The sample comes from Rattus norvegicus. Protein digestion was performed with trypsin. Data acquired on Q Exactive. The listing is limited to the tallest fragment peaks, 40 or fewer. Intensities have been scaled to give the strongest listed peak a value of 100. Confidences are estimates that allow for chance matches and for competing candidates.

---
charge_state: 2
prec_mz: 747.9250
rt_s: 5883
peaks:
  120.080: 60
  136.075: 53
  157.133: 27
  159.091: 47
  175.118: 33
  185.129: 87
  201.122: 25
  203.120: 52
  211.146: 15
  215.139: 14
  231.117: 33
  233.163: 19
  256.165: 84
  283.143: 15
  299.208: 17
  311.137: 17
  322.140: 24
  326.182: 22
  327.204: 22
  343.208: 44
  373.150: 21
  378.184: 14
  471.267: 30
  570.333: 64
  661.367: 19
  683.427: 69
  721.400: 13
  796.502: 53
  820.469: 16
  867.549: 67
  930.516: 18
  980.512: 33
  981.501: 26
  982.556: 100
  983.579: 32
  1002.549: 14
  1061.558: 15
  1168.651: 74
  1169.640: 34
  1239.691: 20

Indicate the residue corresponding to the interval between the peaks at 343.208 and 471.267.
They sit 128.059 apart, and that matches glutamine (Q) (residue mass 128.059).

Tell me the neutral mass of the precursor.
With 1.00728 as the proton mass, (m/z − 1.00728) × 2 = 1493.835 Da.

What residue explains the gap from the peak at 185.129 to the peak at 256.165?
They sit 71.036 apart, and that matches alanine (A) (residue mass 71.037).

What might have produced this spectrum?
LAAAWDALIVQPAR
Conf.: 0.99

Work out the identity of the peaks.
175.118 → y1
343.208 → y3
471.267 → y4
570.333 → y5
683.427 → y6
796.502 → y7
867.549 → y8
982.556 → y9
1168.651 → y10
1239.691 → y11
185.129 → b2
256.165 → b3
327.204 → b4
326.182 → y3-NH3
157.133 → a2
299.208 → a4
373.150 → AWD internal
159.091 → W immonium

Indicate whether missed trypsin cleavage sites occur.
None present.

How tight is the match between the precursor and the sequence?
The calculated m/z comes out at 747.9250, for an error of 0.0 ppm.

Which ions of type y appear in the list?
y1, y3, y4, y5, y6, y7, y8, y9, y10 and y11.

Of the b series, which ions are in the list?
b2, b3 and b4.